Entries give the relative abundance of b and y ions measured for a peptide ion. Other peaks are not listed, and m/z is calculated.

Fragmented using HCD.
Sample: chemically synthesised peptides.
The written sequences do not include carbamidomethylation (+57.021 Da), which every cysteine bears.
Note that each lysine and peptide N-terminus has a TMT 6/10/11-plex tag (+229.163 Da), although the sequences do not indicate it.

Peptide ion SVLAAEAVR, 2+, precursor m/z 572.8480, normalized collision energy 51
1. 175.119 [99] [y1]
2. 274.187 [9] [y2]
3. 317.202 [72] [b1]
4. 345.224 [27] [y3]
5. 416.271 [75] [b2]
6. 474.267 [4] [y4]
7. 529.355 [89] [b3]
8. 545.304 [4] [y5]
9. 600.392 [100] [b4]
10. 616.341 [7] [y6]
11. 671.429 [39] [b5]
12. 729.425 [5] [y7]
13. 800.472 [14] [b6]
14. 828.494 [2] [y8]

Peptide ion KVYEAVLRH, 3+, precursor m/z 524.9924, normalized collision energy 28
1. 156.077 [4] [y1]
2. 489.805 [5] [b4(2+)]
3. 524.330 [3] [y4]
4. 525.323 [100] [b5(2+)]
5. 574.858 [1] [b6(2+)]
6. 709.450 [3] [b8(2+)]

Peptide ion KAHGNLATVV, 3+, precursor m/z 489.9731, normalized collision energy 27
1. 118.086 [10] [y1]
2. 217.155 [15] [y2]
3. 318.202 [2] [y3]
4. 398.266 [1] [b3(2+)]
5. 483.798 [11] [b5(2+)]
6. 540.340 [16] [b6(2+)]
7. 575.858 [48] [b7(2+)]
8. 626.382 [100] [b8(2+)]
9. 675.917 [23] [b9(2+)]

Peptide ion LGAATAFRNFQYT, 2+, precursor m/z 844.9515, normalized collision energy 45
1. 120.066 [14] [y1]
2. 343.254 [100] [b1]
3. 400.276 [90] [b2]
4. 411.187 [2] [y3]
5. 471.313 [86] [b3]
6. 509.306 [7] [b8(2+)]
7. 542.350 [77] [b4]
8. 566.327 [2] [b9(2+)]
9. 574.280 [6] [y9(2+)]
10. 643.398 [77] [b5]
11. 714.435 [59] [b6]
12. 828.400 [3] [y6]
13. 861.503 [15] [b7]
14. 1046.505 [3] [y8]
15. 1147.553 [2] [y9]
16. 1218.590 [2] [y10]
17. 1346.649 [2] [y12]

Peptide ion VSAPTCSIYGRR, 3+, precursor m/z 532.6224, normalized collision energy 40
1. 175.119 [46] [y1]
2. 194.624 [2] [y3(2+)]
3. 276.156 [5] [y4(2+)]
4. 329.239 [13] [b1]
5. 331.220 [1] [y2]
6. 332.698 [3] [y5(2+)]
7. 376.214 [5] [y6(2+)]
8. 388.242 [5] [y3]
9. 416.271 [30] [b2]
10. 456.229 [6] [y7(2+)]
11. 487.308 [100] [b3]
12. 506.753 [1] [y8(2+)]
13. 551.305 [13] [y4]
14. 555.280 [13] [y9(2+)]
15. 584.361 [3] [b4]
16. 590.798 [4] [y10(2+)]
17. 634.314 [13] [y11(2+)]
18. 664.389 [4] [y5]
19. 685.408 [17] [b5]
20. 711.374 [5] [b11(2+)]
21. 751.421 [6] [y6]
22. 845.439 [5] [b6]
23. 911.452 [4] [y7]
24. 932.471 [7] [b7]
25. 1012.499 [2] [y8]
26. 1045.555 [1] [b8]
27. 1109.552 [4] [y9]
28. 1208.618 [1] [b9]
29. 1267.621 [2] [y11]

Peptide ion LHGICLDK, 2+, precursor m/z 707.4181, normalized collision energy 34
1. 343.254 [84] [b1]
2. 376.276 [100] [y1]
3. 480.313 [38] [b2]
4. 491.303 [24] [y2]
5. 536.295 [13] [y7(2+)]
6. 537.335 [46] [b3]
7. 604.387 [15] [y3]
8. 650.419 [24] [b4]
9. 764.417 [43] [y4]
10. 810.449 [12] [b5]
11. 877.501 [17] [y5]
12. 923.533 [4] [b6]
13. 934.523 [56] [y6]
14. 1038.560 [18] [b7]
15. 1071.582 [28] [y7]

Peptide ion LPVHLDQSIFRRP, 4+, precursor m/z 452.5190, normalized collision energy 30
1. 338.721 [9] [b4(2+)]
2. 343.254 [19] [b1]
3. 395.263 [1] [b5(2+)]
4. 423.567 [17] [y10(3+)]
5. 440.307 [3] [b2]
6. 452.262 [22] [y7(2+)]
7. 452.776 [100] [b6(2+)]
8. 488.941 [2] [y12(3+)]
9. 509.775 [16] [y8(2+)]
10. 516.806 [2] [b7(2+)]
11. 539.375 [29] [b3]
12. 560.322 [2] [b8(2+)]
13. 566.317 [39] [y9(2+)]
14. 634.847 [14] [y10(2+)]
15. 684.381 [1] [y11(2+)]

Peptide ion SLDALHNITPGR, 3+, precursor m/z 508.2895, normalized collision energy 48
1. 175.119 [15] [y1]
2. 232.140 [2] [y2]
3. 317.202 [13] [b1]
4. 329.193 [17] [y3]
5. 430.241 [4] [y4]
6. 430.286 [8] [b2]
7. 433.750 [1] [b6(2+)]
8. 490.772 [1] [b7(2+)]
9. 543.325 [7] [y5]
10. 545.313 [100] [b3]
11. 547.314 [4] [b8(2+)]
12. 616.350 [36] [b4]
13. 657.368 [11] [y6]
14. 729.434 [11] [b5]
15. 794.427 [2] [y7]

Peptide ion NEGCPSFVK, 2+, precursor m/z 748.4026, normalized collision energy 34
1. 344.213 [50] [b1]
2. 376.276 [100] [y1]
3. 473.256 [57] [b2]
4. 475.344 [37] [y2]
5. 530.277 [28] [b3]
6. 622.413 [19] [y3]
7. 690.308 [76] [b4]
8. 709.445 [10] [y4]
9. 787.361 [2] [b5]
10. 806.497 [85] [y5]
11. 874.393 [15] [b6]
12. 966.528 [6] [y6]
13. 1021.461 [19] [b7]
14. 1023.549 [20] [y7]
15. 1120.529 [14] [b8]
16. 1152.592 [8] [y8]

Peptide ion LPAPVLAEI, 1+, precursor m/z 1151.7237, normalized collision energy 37
1. 261.145 [2] [y2]
2. 332.182 [2] [y3]
3. 343.254 [100] [b1]
4. 440.307 [23] [b2]
5. 445.266 [2] [y4]
6. 511.344 [43] [b3]
7. 608.397 [5] [b4]
8. 641.387 [6] [y6]
9. 707.465 [18] [b5]
10. 809.477 [2] [y8]
11. 820.549 [11] [b6]
12. 891.586 [4] [b7]
13. 1020.629 [2] [b8]

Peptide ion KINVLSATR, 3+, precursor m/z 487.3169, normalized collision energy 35
1. 175.119 [93] [y1]
2. 276.167 [5] [y2]
3. 294.218 [52] [b1(2+)]
4. 347.204 [6] [y3]
5. 350.760 [31] [b2(2+)]
6. 407.781 [100] [b3(2+)]
7. 434.236 [34] [y4]
8. 457.315 [78] [b4(2+)]
9. 513.857 [65] [b5(2+)]
10. 547.320 [41] [y5]
11. 557.373 [79] [b6(2+)]
12. 587.428 [13] [b1]
13. 592.892 [37] [b7(2+)]
14. 643.416 [39] [b8(2+)]
15. 646.388 [24] [y6]
16. 760.431 [27] [y7]
17. 873.515 [21] [y8]

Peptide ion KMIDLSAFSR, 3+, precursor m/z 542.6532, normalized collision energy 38
1. 175.119 [49] [y1]
2. 262.151 [3] [y2]
3. 294.218 [23] [b1(2+)]
4. 359.738 [27] [b2(2+)]
5. 409.219 [3] [y3]
6. 416.280 [13] [b3(2+)]
7. 473.793 [100] [b4(2+)]
8. 480.257 [7] [y4]
9. 530.335 [19] [b5(2+)]
10. 567.289 [15] [y5]
11. 573.852 [49] [b6(2+)]
12. 587.428 [3] [b1]
13. 609.370 [38] [b7(2+)]
14. 680.373 [48] [y6]
15. 682.904 [12] [b8(2+)]
16. 726.420 [12] [b9(2+)]
17. 795.400 [17] [y7]
18. 908.484 [7] [y8]
19. 1039.524 [9] [y9]

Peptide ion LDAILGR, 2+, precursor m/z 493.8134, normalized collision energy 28
1. 175.119 [52] [y1]
2. 232.140 [9] [y2]
3. 343.254 [19] [b1]
4. 345.224 [5] [y3]
5. 458.281 [100] [b2]
6. 529.346 [97] [y5]
7. 642.402 [41] [b4]
8. 644.373 [17] [y6]
9. 755.486 [24] [b5]
10. 812.508 [20] [b6]